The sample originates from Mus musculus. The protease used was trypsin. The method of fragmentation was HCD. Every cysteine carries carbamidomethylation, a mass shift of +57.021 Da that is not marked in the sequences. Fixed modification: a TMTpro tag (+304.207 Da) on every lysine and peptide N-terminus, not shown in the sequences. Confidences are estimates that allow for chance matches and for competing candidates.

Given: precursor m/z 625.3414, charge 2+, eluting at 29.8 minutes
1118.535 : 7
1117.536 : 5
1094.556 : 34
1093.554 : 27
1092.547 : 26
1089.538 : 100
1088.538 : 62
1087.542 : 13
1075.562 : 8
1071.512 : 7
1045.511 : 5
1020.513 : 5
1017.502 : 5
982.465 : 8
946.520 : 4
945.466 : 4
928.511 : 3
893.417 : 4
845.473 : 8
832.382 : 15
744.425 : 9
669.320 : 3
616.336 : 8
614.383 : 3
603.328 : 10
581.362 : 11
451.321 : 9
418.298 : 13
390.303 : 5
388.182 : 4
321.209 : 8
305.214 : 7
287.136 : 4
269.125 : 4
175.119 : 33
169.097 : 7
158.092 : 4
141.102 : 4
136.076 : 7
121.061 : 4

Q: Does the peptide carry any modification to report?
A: No, none.

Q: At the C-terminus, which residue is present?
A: Arginine [R].

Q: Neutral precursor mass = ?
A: The m/z less the proton mass (1.00728), all multiplied by 2, is 1248.668 Da.

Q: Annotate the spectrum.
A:
175.119,y1 +R
669.320,y5
832.382,y6 +Y
418.298,b1 +I
581.362,b2 +Y
744.425,b3 +Y
845.473,b4 +T
946.520,b5 +T
1075.562,b6 +E
158.092,y1-NH3
287.136,y2-NH3
388.182,y3-NH3
928.511,b5-H2O
390.303,a1
616.336,precursor-H2O 2+
136.076,imm(Y)
305.214,whole tag

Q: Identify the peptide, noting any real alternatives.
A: IYYTTER [firm]

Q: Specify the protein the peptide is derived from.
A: Inositol 1,4,5-trisphosphate-gated calcium channel ITPR1 (Itpr1, P11881), residues 2226 to 2232.

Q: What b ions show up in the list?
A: b1, b2, b3, b4, b5 and b6.

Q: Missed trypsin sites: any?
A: The peptide contains none.

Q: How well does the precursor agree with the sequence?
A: By calculation the m/z is 625.3410, which means an error of +0.6 ppm.